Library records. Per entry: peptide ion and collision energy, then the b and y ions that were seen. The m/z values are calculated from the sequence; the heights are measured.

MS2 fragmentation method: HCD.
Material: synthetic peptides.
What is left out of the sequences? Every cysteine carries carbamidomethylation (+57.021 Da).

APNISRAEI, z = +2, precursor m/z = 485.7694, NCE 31
132.10 6 y1
169.10 12 b2
261.14 1 y2
283.14 7 b3
320.18 1 b6^2+
396.22 2 b4
420.22 2 b8^2+
450.25 66 y8^2+
488.28 6 y4
575.31 58 y5
639.36 2 b6
688.40 46 y6
710.39 1 b7
802.44 100 y7
839.44 4 b8
899.49 10 y8

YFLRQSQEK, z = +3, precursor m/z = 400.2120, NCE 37
147.11 100 y1
276.16 24 y2
310.16 2 y5^2+
311.14 5 b2
388.21 15 y6^2+
404.21 3 y3
444.75 45 y7^2+
491.25 13 y4
518.28 33 y8^2+
619.30 10 y5
775.41 15 y6
795.41 2 b6
888.49 9 y7

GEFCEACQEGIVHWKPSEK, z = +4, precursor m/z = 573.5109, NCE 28
147.11 11 y1
187.07 34 b2
276.16 2 y2
334.14 11 b3
456.24 13 y7^2+
460.24 18 y4
479.92 4 y12^3+
494.17 9 b4
505.77 14 y8^2+
533.26 19 y13^3+
556.94 7 y14^3+
562.32 7 y9^2+
590.83 100 y10^2+
623.21 14 b5
653.30 23 y16^3+
655.35 63 y11^2+
694.25 20 b6
702.32 35 y17^3+
719.38 44 y12^2+
774.41 20 y6
799.39 23 y13^2+
834.91 17 y14^2+
854.28 5 b7
899.43 18 y15^2+
911.47 8 y7
979.45 3 y16^2+
982.34 3 b8

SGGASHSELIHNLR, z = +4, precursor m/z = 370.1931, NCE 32
145.06 16 b2
175.12 44 y1
202.08 3 b3
270.16 63 y4^2+
288.20 16 y2
326.70 6 y5^2+
373.54 19 y9^3+
383.24 4 y6^2+
402.25 65 y3
402.55 7 y10^3+
426.23 3 y11^3+
445.24 10 y12^3+
464.24 9 y13^3+
491.28 14 y8^2+
497.21 4 b6
539.30 100 y4
559.81 9 y9^2+
603.32 7 y10^2+
652.39 23 y5
667.35 5 y12^2+
713.28 3 b8
765.47 12 y6
894.52 9 y7
981.55 25 y8

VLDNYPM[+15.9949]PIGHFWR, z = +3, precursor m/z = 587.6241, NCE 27
175.12 6 y1
213.16 22 b2
323.17 1 y4^2+
328.19 6 b3
351.68 2 y5^2+
361.20 3 y2
408.22 1 y6^2+
442.23 3 b4
456.75 8 y7^2+
508.27 4 y3
530.26 6 y8^2+
578.79 100 y9^2+
605.29 5 b5
645.33 3 y4
660.32 19 y10^2+
702.35 15 b6
702.35 15 y5
717.34 10 y11^2+
774.86 49 y12^2+
815.43 1 y6
831.40 11 y13^2+
849.38 1 b7
912.48 38 y7
1059.52 3 b9
1059.52 3 y8
1156.57 14 y9

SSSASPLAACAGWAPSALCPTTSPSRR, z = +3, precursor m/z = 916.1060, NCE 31
175.07 6 b2
175.12 4 y1
262.10 3 b3
333.14 5 b4
352.20 1 y6^2+
420.17 6 b5
451.25 5 y8^2+
515.30 1 y4
517.23 1 b6
531.26 3 y9^2+
587.80 1 y10^2+
602.34 1 y5
623.32 1 y11^2+
630.31 1 b7
701.35 2 b8
703.38 1 y6
715.36 14 y13^2+
750.88 10 y14^2+
843.92 7 y15^2+
872.43 19 y16^2+
901.48 2 y8
907.95 16 y17^2+
987.97 31 y18^2+
1023.49 39 y19^2+
1059.00 39 y20^2+
1115.55 10 y21^2+
1164.07 100 y22^2+
1207.59 25 y23^2+
1243.11 6 y24^2+
1286.60 5 b26^2+
1286.62 5 y25^2+
1429.72 1 y13

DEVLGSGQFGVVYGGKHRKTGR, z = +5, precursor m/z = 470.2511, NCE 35
175.12 26 y1
232.14 2 y2
245.08 58 b2
252.15 1 y6^3+
309.20 1 y5^2+
332.87 3 y9^3+
333.19 3 y3
344.15 27 b3
377.73 5 y6^2+
387.22 16 y10^3+
420.24 18 y11^3+
441.77 2 y7^2+
453.27 4 y12^3+
457.23 5 b4
461.28 5 y4
470.28 30 y8^2+
472.27 15 y13^3+
498.79 59 y9^2+
514.25 3 b5
521.30 9 y14^3+
580.33 100 y10^2+
582.99 1 y16^3+
601.28 2 b6
629.86 61 y11^2+
679.39 9 y12^2+
707.90 26 y13^2+
781.44 11 y14^2+
873.98 1 y16^2+

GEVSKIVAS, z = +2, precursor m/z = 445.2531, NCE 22
106.05 41 y1
177.09 45 y2
187.07 100 b2
276.16 3 y3
286.14 21 b3
307.68 1 b6^2+
352.22 35 y7^2+
357.21 5 b7^2+
373.17 6 b4
389.24 2 y4
392.73 9 b8^2+
416.74 1 y8^2+
501.27 4 b5
517.33 12 y5
604.37 91 y6
614.35 17 b6
703.43 96 y7
713.42 49 b7
784.46 37 b8

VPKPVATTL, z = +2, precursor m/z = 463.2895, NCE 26
132.10 32 y1
197.13 12 b2
233.15 71 y2
325.22 8 b3
334.20 9 y3
347.22 6 b7^2+
397.74 10 b8^2+
405.23 5 y4
413.76 100 y8^2+
422.28 3 b4
521.34 7 b5
592.38 23 b6
601.36 15 y6
693.43 70 b7
729.45 22 y7
794.48 34 b8
826.50 54 y8

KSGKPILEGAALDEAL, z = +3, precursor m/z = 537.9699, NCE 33
132.10 100 y1
137.08 1 b3^2+
203.14 38 y2
216.13 3 b2
273.16 2 b3
401.25 16 b4
427.26 3 b8^2+
455.77 3 b9^2+
491.29 22 b10^2+
498.30 2 b5
526.81 60 b11^2+
583.35 16 b12^2+
611.39 7 b6
640.86 77 b13^2+
705.39 16 b14^2+
724.47 8 b7
740.90 3 b15^2+
853.51 8 b8
910.54 2 b9
981.57 7 b10
1052.61 12 b11
1165.69 4 b12
1280.72 3 b13